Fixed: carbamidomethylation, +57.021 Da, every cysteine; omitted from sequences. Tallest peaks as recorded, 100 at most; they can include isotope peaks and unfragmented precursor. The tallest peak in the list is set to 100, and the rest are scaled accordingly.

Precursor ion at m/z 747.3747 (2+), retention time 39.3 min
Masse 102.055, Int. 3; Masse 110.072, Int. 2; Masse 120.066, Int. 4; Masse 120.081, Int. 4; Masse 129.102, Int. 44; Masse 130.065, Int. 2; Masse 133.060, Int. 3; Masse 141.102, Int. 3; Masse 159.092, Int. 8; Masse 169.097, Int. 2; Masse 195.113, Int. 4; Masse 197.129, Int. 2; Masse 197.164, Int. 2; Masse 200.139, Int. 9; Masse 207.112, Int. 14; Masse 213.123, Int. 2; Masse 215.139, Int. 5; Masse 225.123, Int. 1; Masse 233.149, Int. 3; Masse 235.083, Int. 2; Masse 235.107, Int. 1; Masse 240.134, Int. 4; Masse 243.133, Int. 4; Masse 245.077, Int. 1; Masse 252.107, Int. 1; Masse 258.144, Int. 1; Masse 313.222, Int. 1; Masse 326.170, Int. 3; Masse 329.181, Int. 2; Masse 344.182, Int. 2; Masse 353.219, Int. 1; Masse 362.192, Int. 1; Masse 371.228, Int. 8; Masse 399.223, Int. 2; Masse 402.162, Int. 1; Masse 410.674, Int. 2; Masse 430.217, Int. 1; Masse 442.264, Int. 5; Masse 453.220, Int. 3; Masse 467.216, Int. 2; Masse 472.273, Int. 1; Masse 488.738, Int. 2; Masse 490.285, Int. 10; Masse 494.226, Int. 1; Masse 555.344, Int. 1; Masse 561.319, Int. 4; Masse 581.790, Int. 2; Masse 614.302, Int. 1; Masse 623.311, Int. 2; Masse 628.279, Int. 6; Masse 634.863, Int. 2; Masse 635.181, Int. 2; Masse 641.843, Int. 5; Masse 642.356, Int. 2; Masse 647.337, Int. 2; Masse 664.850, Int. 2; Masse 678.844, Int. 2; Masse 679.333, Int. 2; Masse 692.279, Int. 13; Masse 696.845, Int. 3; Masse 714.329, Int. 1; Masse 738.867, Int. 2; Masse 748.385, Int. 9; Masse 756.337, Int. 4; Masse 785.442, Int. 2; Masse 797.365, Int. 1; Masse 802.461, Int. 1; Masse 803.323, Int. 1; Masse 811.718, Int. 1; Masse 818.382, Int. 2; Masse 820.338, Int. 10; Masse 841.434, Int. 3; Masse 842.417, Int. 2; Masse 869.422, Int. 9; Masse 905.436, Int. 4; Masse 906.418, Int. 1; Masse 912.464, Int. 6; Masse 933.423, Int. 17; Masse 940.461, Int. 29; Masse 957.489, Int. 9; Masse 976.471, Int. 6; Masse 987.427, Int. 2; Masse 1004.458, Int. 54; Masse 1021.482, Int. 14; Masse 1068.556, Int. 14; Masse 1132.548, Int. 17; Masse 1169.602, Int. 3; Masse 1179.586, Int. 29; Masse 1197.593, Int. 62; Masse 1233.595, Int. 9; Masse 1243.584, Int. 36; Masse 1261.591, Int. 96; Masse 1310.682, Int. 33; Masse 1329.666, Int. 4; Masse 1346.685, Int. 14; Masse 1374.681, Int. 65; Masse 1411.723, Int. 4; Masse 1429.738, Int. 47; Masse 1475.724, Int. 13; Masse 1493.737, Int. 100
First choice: WSRM[Oxidation]DQLAKELT (very strong)
Formula: C64H104N18O21S; Mass error: +0.3 ppm; Explained intensity: 70%; Bond coverage: 8 of 11; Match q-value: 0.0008; Taxon: Mus musculus
Fragment matches: 102.055 y1-18; 120.066 y1; 159.092 Imm-W; 215.139 y2-18; 233.149 y2; 313.222 int LAK; 329.181 int AKE; 344.182 y3-18; 353.219 int KEL-18; 362.192 y3; 371.228 int KEL; 402.162 b6-17^2+; 410.674 b6^2+; 430.217 b3; 442.264 int LAKE; 467.216 b7^2+; 472.273 y4-18; 490.285 y4; 494.226 b8-17^2+; 561.319 y5; 628.279 b5-64; 678.844 b11-18^2+; 679.333 b11-17^2+; 692.279 b5; 738.867 p-17^2+; 756.337 b6-64; 785.442 y7-17; 802.461 y7; 803.323 b6-17; 820.338 b6; 869.422 b7-64; 905.436 a7; 933.423 b7; 940.461 b8-64; 976.471 a8; 987.427 b8-17; 1004.458 b8; 1068.556 b9-64; 1132.548 b9; 1197.593 b10-64; 1233.595 a10; 1243.584 b10-18; 1261.591 b10; 1310.682 b11-64; 1346.685 a11; 1374.681 b11; 1493.737 p

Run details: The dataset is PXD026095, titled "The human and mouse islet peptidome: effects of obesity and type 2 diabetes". Organisms in this study: Homo sapiens and Mus musculus. The peptides were measured without protease digestion. Spectrometer: Q Exactive.